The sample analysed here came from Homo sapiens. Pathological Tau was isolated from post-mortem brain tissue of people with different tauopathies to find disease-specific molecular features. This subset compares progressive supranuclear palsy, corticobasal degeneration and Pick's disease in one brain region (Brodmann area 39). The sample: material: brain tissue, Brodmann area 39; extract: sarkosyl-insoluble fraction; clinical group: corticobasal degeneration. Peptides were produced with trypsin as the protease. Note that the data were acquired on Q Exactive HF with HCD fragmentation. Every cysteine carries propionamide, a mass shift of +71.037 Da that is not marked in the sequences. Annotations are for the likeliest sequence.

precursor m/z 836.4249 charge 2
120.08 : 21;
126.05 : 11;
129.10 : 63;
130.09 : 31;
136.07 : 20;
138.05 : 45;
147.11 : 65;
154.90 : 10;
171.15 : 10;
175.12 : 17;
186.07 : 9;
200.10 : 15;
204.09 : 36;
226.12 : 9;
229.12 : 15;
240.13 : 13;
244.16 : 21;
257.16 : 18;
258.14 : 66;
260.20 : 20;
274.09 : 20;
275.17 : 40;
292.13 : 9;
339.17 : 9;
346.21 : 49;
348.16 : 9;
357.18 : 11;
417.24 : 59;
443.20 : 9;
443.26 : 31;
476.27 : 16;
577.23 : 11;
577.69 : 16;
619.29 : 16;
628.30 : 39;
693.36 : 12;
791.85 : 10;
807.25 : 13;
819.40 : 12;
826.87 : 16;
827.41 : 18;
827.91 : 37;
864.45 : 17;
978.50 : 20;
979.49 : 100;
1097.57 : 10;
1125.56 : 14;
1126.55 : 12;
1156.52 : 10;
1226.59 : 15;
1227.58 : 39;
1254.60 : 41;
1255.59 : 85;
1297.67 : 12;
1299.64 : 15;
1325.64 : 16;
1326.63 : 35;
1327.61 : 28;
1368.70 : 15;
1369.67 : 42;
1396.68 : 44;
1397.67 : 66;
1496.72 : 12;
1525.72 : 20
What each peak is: y1 +K (147.11), y2 +Q (275.17), y3 +A (346.21), y4 +A (417.24), y6 +FE (693.36), b8 (864.45), b9 +N[Deamidated] (979.49), b10 +F (1126.55), b11 +E (1255.59), b11 2+ (628.30), b12 +A (1326.63), b13 +A (1397.67), b14 +Q (1525.72), y1-H2O (129.10), y1-NH3 (130.09), y2-H2O (257.16), y2-NH3 (258.14), b3-H2O (226.12), b11-H2O 2+ (619.29), a13 (1369.67), precursor-H2O 2+ (827.41), precursor-NH3 2+ (827.91), internal AQ (200.10), internal LN[Deamidated] (229.12), imm. F (120.08), imm. Y (136.07)
Likeliest peptide: AATSRYTLN[Deamidated]FEAAQK (confidence 98%)
Chemical formula: C73H114N20O25
Calculated monoisotopic mass: 1670.8264 Da
Error: +5.3 ppm
Explained intensity: 59%
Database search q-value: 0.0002
Precursor neutral mass: 1670.835 Da